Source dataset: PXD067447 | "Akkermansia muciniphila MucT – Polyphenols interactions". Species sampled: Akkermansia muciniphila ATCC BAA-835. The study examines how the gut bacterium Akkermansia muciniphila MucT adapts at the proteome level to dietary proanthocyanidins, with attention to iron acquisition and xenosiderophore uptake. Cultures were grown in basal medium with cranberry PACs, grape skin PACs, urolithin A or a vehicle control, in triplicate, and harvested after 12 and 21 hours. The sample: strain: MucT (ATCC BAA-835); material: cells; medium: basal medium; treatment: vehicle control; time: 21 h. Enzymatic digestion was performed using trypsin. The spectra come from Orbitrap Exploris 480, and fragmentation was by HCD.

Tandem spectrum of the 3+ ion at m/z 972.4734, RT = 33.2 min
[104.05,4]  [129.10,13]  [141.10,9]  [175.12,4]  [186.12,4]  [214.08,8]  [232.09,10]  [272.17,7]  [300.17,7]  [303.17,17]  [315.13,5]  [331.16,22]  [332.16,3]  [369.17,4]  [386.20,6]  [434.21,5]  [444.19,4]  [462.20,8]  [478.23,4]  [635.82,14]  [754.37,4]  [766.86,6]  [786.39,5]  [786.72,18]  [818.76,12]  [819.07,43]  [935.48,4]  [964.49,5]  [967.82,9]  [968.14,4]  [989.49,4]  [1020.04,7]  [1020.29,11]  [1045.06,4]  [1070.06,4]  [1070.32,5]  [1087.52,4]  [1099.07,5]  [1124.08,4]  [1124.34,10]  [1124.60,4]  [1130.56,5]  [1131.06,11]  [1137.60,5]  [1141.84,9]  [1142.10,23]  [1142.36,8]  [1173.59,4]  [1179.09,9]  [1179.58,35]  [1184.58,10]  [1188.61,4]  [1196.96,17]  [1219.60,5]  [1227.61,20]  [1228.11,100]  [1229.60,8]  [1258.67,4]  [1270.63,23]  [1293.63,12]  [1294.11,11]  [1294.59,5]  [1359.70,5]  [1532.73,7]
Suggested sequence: SSGVMPPPADLYC[Propionamide]AGKPPVNWYGNAPR - doubtful, 35%
Identified fragments: 104.05 (imm(M)), 175.12 (y1), 214.08 (b3-H2O), 232.09 (b3), 272.17 (y2), 303.17 (a4), 331.16 (b4), 434.21 (a5), 444.19 (b5-H2O), 462.20 (b5), 478.23 (int. PPPAD), 635.82 (y11^2+), 1130.56 (y20^2+), 1131.06 (y20^2+ isotope), 1173.59 (y10), 1179.09 (y21^2+), 1227.61 (y22^2+), 1270.63 (y11)